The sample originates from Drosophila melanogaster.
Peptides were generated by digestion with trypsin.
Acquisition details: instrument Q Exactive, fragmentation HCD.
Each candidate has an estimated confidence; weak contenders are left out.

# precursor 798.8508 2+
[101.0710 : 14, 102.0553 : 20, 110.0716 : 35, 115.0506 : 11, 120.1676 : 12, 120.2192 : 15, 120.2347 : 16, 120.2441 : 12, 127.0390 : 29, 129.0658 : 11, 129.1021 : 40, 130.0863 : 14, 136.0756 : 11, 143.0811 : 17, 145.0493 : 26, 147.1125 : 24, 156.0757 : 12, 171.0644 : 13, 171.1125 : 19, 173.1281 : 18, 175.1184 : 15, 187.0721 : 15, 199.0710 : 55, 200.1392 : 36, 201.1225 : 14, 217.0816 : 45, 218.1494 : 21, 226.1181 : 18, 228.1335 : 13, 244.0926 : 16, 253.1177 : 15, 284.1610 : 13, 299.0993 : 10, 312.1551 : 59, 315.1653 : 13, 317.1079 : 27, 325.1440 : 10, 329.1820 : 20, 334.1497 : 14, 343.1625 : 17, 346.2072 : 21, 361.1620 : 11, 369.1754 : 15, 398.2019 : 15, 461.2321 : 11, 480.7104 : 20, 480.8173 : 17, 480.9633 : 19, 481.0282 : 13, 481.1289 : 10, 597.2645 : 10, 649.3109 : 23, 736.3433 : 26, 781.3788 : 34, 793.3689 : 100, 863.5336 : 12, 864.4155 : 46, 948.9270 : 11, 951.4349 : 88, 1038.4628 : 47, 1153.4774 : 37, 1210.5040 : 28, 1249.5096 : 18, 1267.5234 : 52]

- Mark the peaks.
  101.0710 imm. Q
102.0553 a1
115.0506 internal GG
129.0658 internal AG
129.1021 y1-H2O
130.0863 y1-NH3
147.1125 y1
171.1125 internal LG
199.0710 b2-H2O
200.1392 y2-H2O
201.1225 y2-NH3
217.0816 b2
218.1494 y2
228.1335 internal LGG
244.0926 internal DQ
312.1551 b3-H2O
315.1653 internal SLGG
317.1079 internal GGN[Deamidated]S
329.1820 y3-NH3
343.1625 internal LGGN[Deamidated]
346.2072 y3
369.1754 b4-H2O
461.2321 y4
649.3109 y6
736.3433 y7
793.3689 y8
864.4155 y9
951.4349 y10
1038.4628 y11
1153.4774 y12
1210.5040 y13
1249.5096 y14-H2O
1267.5234 y14

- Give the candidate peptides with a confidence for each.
  ESLGGN[Deamidated]SSAGSSTDQAK 98%

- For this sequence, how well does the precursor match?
  Theoretical m/z 798.8528; mass error -2.5 ppm.

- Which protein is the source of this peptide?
  Ubiquitin carboxyl-terminal hydrolase 36 (scny, Q9VRP5), residues 20 to 36.